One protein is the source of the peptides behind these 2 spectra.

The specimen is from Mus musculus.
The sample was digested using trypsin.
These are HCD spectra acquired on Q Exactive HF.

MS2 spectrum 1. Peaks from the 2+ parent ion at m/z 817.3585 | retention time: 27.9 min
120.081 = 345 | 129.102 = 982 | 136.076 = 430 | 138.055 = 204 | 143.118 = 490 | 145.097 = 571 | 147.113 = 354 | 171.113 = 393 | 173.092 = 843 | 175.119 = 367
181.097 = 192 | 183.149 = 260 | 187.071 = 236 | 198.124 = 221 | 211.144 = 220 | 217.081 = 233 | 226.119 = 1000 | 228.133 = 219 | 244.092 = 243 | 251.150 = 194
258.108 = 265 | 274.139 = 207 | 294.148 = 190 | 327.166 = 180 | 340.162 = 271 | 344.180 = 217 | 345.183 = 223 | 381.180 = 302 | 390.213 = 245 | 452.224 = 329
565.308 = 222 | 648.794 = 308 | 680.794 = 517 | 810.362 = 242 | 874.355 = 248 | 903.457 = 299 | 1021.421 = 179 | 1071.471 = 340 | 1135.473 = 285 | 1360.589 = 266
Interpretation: TATPQNFSNYESM(ox)K (99%)
Fragment matches:
immonium F 120.08
y1-H2O 129.10
immonium Y 136.08
a2 145.10
y1 147.11
b2 173.09
b3 274.14
y2 294.15
TPQ internal 327.17
PQN internal 340.16
y3 381.18
y11-CH4SO++ 648.79
y11++ 680.79
y7-CH4SO 810.36
y7 874.36
y8 1021.42
y9-CH4SO 1071.47
y9 1135.47
y11 1360.59

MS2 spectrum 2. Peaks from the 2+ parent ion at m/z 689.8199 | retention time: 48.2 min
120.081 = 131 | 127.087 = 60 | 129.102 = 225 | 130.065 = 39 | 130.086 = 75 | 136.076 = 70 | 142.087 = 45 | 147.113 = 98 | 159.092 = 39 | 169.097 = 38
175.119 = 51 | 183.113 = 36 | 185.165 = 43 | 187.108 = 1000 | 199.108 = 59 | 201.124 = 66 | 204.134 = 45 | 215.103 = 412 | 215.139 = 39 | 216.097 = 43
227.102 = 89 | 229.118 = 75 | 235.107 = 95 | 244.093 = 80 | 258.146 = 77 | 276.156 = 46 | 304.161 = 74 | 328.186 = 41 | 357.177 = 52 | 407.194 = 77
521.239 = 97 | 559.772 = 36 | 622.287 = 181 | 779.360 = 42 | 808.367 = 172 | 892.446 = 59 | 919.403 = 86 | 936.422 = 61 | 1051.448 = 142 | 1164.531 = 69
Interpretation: DVLDQWTNMEK (99%)
Fragment matches:
y1-H2O 129.10
y1-NH3 130.09
y1 147.11
immonium W 159.09
a2 187.11
LD-CO internal 201.12
b2 215.10
TN internal 216.10
LD internal 229.12
DQ internal 244.09
y2-H2O 258.15
y2 276.16
b3 328.19
LDQ internal 357.18
y3 407.19
y4 521.24
y5 622.29
y6 808.37
y7-NH3 919.40
y7 936.42
y8 1051.45
y9 1164.53

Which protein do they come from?
Acyl-coenzyme A synthetase ACSM3, mitochondrial (Acsm3, Q3UNX5).

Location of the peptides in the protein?
TATPQNFSNYESMK (28-41), DVLDQWTNMEK (57-67).

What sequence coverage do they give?
Coverage: 25 of 580 residues, 4%.